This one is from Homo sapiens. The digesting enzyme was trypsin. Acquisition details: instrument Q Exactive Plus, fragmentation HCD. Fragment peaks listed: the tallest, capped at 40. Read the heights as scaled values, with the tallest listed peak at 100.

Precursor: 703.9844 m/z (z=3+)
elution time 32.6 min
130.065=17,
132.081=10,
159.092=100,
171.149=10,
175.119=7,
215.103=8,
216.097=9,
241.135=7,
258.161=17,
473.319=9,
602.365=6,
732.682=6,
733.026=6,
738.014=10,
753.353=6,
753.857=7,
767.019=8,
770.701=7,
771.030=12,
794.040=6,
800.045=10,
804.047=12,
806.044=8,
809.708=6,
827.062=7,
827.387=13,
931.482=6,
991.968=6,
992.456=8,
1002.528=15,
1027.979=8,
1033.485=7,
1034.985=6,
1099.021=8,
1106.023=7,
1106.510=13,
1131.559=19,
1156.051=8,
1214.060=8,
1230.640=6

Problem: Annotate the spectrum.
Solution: y1 +R at 175.119, y4 +GKI at 473.319, y5 +E at 602.365, y8 +DDV at 931.482, y9 +A at 1002.528, y10 +E at 1131.559, y11 +V at 1230.640, y13^2+ +DC(cam) at 753.353, b2 +VD at 215.103, y13^2+ iso1 at 753.857

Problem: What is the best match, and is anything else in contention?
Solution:
1. VDENFDC(cam)VEADDVEGKIR - 99%

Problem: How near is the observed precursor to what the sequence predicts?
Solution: Theory gives m/z 703.9846; the error is then -0.3 ppm.